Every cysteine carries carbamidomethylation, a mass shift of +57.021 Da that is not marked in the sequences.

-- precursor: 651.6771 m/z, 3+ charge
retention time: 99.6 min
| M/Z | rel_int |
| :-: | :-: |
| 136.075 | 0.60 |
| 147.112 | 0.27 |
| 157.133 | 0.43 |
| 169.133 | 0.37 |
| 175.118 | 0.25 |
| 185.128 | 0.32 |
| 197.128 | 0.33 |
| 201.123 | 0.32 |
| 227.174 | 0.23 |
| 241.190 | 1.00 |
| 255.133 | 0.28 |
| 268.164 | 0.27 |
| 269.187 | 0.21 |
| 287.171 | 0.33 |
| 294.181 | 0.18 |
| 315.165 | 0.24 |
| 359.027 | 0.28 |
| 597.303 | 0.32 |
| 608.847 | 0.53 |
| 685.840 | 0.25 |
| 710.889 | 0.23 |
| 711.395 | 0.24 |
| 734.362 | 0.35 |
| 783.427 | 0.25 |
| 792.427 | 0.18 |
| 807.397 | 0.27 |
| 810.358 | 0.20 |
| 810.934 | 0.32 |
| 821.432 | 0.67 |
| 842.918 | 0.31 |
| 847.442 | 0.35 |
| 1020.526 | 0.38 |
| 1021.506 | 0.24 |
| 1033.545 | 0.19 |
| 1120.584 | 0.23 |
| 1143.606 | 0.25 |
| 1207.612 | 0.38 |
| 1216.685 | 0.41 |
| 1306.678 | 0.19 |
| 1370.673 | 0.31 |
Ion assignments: 147.112 y1; 294.181 y2; 197.128 y3++; 597.303 y5; 734.362 y6; 847.442 y7; 1033.545 y9; 1120.584 y10; 1207.612 y11; 1370.673 y12; 685.840 y12++; 842.918 y16++; 269.187 b2; 1143.606 y11-CH4SO; 1306.678 y12-CH4SO; 241.190 a2; 315.165 int. LGSG; 136.075 imm(Y)
Proposed sequence: [Acetyl]-ILGSGIYSSSVLHGM[Oxidation]VFK, 0.70

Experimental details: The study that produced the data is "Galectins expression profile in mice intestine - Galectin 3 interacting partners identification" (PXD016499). Sample from Mus musculus. Recorded for this sample: strain: C57BL/6; material: jejunum enterocytes. Digestion protease: trypsin. Ion dissociation was performed by HCD.